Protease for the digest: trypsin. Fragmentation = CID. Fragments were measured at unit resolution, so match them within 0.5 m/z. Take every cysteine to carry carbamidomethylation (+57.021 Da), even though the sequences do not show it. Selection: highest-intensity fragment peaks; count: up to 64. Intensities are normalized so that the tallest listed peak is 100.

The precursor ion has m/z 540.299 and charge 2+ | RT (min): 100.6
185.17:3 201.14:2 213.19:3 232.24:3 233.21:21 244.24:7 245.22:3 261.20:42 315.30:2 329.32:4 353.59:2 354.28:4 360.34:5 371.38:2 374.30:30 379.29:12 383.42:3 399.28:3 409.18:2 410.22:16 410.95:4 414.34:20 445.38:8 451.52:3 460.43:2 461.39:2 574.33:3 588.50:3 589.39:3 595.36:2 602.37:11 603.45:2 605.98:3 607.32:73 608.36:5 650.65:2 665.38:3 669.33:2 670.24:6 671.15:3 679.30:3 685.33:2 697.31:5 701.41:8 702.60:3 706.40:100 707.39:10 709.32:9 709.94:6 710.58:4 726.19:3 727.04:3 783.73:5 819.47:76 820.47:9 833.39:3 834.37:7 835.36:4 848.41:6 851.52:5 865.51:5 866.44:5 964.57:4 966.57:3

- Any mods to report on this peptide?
  Yes, the peptide bears oxidation on M7.

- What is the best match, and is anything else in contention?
  LFIVEVM(+15.99)GR
Est. probability: 0.99

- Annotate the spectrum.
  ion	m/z
y2	232.24
y3	379.29
y5	607.32
y6	706.40
y7	819.47
y7^2	410.22
y8	966.57
b2	261.20
b3	374.30
b5	602.37
b6	701.41
b7	848.41
y5-H2O	589.39
a2	233.21
a4	445.38
b5 isotope	603.45
y5 isotope	608.36
b6 isotope	702.60
y6 isotope	707.39
y7 isotope	820.47